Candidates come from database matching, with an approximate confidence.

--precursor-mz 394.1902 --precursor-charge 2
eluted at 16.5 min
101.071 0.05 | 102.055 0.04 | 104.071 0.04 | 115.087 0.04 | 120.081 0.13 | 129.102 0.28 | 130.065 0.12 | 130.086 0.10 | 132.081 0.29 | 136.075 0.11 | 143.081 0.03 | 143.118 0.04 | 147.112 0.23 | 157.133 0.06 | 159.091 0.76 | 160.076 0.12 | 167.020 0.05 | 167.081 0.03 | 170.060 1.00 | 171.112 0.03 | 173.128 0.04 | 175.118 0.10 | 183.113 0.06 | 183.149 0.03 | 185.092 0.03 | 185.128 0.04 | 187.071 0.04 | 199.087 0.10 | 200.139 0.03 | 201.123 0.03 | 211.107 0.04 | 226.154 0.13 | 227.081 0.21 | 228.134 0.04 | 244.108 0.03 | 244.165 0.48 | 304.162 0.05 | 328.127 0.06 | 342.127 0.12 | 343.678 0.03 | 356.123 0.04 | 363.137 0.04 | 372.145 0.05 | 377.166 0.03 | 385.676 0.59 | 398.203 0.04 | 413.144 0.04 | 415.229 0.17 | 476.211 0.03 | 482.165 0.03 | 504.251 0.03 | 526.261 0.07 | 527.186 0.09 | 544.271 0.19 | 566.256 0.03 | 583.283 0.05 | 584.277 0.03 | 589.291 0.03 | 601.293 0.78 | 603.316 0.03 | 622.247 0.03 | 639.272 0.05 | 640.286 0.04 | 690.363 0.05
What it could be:
- WGEGNPK (0.99)
PTMs: none; Elemental formula: C35H50N10O11; Mass error: -0.3 ppm; Explained intensity: 52%; Bonds covered: 5 of 6; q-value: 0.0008; Taxon: Marchantia polymorpha; Observed mass: 786.366 Da; Order not shown by the fragments: G4-N5
Peak labels:
601.293  y6
159.091  immonium W
385.676  precursor-17^2+
244.165  y2
129.102  y1-18
147.112  y1
544.271  y5
415.229  y4
226.154  y2-18
130.086  y1-17
527.186  b5-17
526.261  y5-18
583.283  y6-18
398.203  y4-17
187.071  internal-GE
102.055  immonium E
244.108  b2

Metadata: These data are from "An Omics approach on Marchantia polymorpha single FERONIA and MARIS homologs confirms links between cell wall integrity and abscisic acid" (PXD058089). The origin of the sample is Marchantia polymorpha. Sample details: run type: fraction series; material: thallus with rhizoids; pooled conditions: Tak-1, Tak-2, Mpfer-1, Mpmri-1; extract: strong cation exchange fractionation; fraction: SCX fraction 6. The enzyme used for digestion was trypsin. MS instrument: Q Exactive Plus | fragmentation: HCD.